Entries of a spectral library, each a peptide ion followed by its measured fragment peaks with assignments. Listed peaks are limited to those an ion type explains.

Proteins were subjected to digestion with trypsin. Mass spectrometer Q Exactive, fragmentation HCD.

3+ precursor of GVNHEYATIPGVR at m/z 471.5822
> 102.0554	0.208 <E immonium>
> 110.0717	0.129 <H immonium>
> 129.1024	0.196 <a2>
> 136.0757	0.153 <Y immonium>
> 175.1189	0.345 <y1>
> 214.6343	0.325 <y4(2+)>
> 331.2084	0.131 <y3>
> 411.2332	0.081 <y4-NH3>
> 428.2613	1.000 <y4>
> 537.2425	0.109 <b5>
> 771.3409	0.084 <b7>
> 854.3804	0.196 <b8-H2O>
> 872.3907	0.112 <b8>
Match confidence: 0.99

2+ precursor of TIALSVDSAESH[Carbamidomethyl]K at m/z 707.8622
> 110.0718	0.084 <H immonium>
> 129.1024	0.166 <y1-H2O>
> 147.1134	0.091 <y1>
> 157.1336	0.117 <internal-IA-CO>
> 185.1280	0.123 <internal-IA>
> 187.1440	1.000 <a2>
> 201.1232	0.085 <internal-LS>
> 215.1390	0.625 <b2>
> 286.1757	0.744 <b3>
> 341.1917	0.103 <y2>
> 508.7332	0.103 <y9(2+)>
> 565.2778	0.123 <y10(2+)>
> 600.7964	0.341 <y11(2+)>
> 715.3384	0.173 <y6>
> 830.3609	0.374 <y7>
> 929.4341	0.271 <y8>
> 1016.4629	0.649 <y9>
> 1129.5554	0.213 <y10>
> 1200.5856	0.410 <y11>
Match confidence: 0.90

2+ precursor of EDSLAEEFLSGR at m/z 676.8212
> 120.0811	0.263 <F immonium>
> 173.1282	0.247 <internal-SL-CO>
> 175.1187	0.253 <y1>
> 201.1232	0.203 <internal-SL>
> 245.0766	0.152 <b2>
> 314.0981	0.309 <b3-H2O>
> 319.1724	0.260 <y3>
> 332.1084	0.247 <b3>
> 427.1829	0.272 <b4-H2O>
> 432.2576	0.190 <y4>
> 579.3242	0.347 <y5>
> 708.3627	0.542 <y6>
> 837.4100	0.795 <y7>
> 908.4461	1.000 <y8>
> 1021.5295	0.152 <y9>
> 1108.5598	0.190 <y10>
Match confidence: 0.99